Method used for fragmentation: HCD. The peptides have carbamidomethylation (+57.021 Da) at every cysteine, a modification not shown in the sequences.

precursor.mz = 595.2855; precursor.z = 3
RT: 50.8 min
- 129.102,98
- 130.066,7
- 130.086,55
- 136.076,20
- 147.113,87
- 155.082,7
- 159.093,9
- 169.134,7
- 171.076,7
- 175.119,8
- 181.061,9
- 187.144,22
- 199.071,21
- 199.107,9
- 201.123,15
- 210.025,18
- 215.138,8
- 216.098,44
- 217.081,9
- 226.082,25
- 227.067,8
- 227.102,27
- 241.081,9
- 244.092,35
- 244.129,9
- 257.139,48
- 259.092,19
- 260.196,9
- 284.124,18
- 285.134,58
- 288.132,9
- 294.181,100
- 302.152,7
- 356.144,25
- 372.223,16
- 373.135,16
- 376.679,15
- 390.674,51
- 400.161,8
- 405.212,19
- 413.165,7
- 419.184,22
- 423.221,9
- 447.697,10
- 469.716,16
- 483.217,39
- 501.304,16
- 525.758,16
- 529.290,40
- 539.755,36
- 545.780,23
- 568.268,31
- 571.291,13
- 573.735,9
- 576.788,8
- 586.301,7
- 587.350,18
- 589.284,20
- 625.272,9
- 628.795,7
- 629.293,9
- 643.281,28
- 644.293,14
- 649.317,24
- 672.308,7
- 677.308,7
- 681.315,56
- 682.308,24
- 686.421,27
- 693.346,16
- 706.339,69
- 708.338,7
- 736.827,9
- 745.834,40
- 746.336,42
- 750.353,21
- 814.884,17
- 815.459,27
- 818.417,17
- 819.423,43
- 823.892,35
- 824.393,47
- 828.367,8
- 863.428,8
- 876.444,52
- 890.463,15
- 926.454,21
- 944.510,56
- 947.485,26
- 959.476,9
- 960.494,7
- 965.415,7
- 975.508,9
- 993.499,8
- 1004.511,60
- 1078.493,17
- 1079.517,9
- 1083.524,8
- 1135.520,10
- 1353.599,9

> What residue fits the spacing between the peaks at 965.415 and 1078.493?
Gap of 113.078 observed, consistent with residue mass 113.084 for leucine or isoleucine (L/I).

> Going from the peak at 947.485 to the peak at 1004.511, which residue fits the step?
The residue mass of glycine (G) is 57.021, which matches the gap of 57.026.

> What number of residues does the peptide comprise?
Its length is 16 residues.

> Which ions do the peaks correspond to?
294.181: y2, 129.102: y1-H2O, 147.113: y1, 706.339: y6, 1004.511: y10, 285.134: b2, 681.315: b13²⁺, 130.086: y1-NH3, 390.674: b6²⁺, 257.139: a2, 824.393: y15²⁺ iso1, 819.423: y7, 746.336: b14²⁺ iso1, 745.834: b14²⁺, 483.217: b9²⁺, 539.755: b10²⁺, 823.892: y15²⁺, 568.268: b11²⁺, 643.281: b5, 227.102: int. PE, 947.485: y9, 356.144: int. PEE, 649.317: y5, 419.184: b7²⁺, 750.353: y14²⁺, 589.284: prec-H2O³⁺, 259.092: int. EE, 405.212: y3-H2O, 284.124: int. GPE, 1078.493: b10, 814.884: y15-H2O²⁺, 890.463: y8, 571.291: y11²⁺, 1135.520: b11, 447.697: b8²⁺, 736.827: b14-H2O²⁺, 241.081: int. EE-H2O, 629.293: y12²⁺ iso1, 625.272: b5-H2O, 244.129: int. DK, 423.221: y3, 199.107: int. PE-CO, 400.161: b3, 155.082: int. GP, 965.415: b9, 628.795: y12²⁺, 672.308: b13-H2O²⁺, 413.165: int. GPEE

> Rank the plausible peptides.
HFDKDHGGALGPEEFK
Reliability: confident, 99%

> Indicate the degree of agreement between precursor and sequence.
The calculated m/z equals 595.2848; accordingly, the error equals +1.2 ppm.

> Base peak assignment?
At m/z 294.181: y2, corresponding to the last 2 residues (FK), charge 1+.

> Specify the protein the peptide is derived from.
Alpha-actinin-4 (ACTN4, O43707), residues 776 to 791.